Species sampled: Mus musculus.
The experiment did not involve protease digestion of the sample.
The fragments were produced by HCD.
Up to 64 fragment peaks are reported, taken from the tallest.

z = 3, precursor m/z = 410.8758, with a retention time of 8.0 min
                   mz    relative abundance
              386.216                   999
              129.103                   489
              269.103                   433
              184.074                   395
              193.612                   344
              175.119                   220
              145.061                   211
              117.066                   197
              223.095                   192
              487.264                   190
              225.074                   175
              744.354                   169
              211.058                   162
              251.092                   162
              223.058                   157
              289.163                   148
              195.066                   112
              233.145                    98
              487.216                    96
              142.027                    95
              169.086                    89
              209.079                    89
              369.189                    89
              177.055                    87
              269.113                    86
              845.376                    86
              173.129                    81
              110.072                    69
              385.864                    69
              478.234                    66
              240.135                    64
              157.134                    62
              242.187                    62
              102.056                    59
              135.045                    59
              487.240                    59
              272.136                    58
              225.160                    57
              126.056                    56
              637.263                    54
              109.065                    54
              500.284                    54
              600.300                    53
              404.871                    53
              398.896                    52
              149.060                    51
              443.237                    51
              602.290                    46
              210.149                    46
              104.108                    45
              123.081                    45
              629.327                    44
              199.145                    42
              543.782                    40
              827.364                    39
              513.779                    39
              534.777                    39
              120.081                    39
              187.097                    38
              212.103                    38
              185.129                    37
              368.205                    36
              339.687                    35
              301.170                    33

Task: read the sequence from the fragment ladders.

The precursor's neutral mass is 1229.606 Da, given m/z 410.8758 and charge 3+.

Reading the y ions from the C-terminus, with water plus a proton (19.018) as the start:
y1 175.119: +156.101 = R
y2 289.163: +114.044 = N
y3 386.216: +97.053 = P
y4 487.264: +101.048 = T
y5 602.290: +115.026 = D
y7 845.376: +243.086 = tentatively D + Q, or E + N, or G + W, order unknown
The gap from the last y ion to the whole peptide (MH+) is 385.24, which corresponds to residues left unassigned

In the b series, reading runs from the N-terminus and begins at a proton (1.007):
b2 145.061: +144.054 = tentatively G + S, order unknown
b ion 500.284: +355.223 = residues left unassigned
b ion 629.327: +129.043 = E
b ion 744.354: +115.027 = D

b 145.061 plus y 845.376 differs from the neutral mass plus two protons by 241.18 = tentatively K + L/I, order unknown
b 500.284 plus y 845.376 differs from the neutral mass plus two protons by 114.04 = N

These singly charged ions give only part of the sequence: [gap 144.054][gap 241.18]NEDTPNR.

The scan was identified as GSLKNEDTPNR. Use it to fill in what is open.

GS accounts for the 144.054 gap (calc. 144.053).
LK accounts for the 241.18 gap (calc. 241.179).
Whole peptide: calculated 1229.600 Da, measured 1229.606.

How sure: 99%
Annotation: 386.216 is y3, 193.612 is y3^2, 175.119 is y1, 145.061 is b2, 117.066 is a2, 487.264 is y4, 744.354 is b7, 289.163 is y2, 487.216 is internal KNED, 369.189 is y3-17, 845.376 is y7, 478.234 is y8-18^2, 240.135 is b3-18, 242.187 is internal LK, 102.056 is immonium E, 487.240 is y8^2, 272.136 is y2-17, 500.284 is b5, 404.871 is precursor-18^3, 602.290 is y5, 629.327 is b6, 543.782 is y9^2, 827.364 is y7-18, 534.777 is y9-18^2, 212.103 is internal PN, 368.205 is y3-18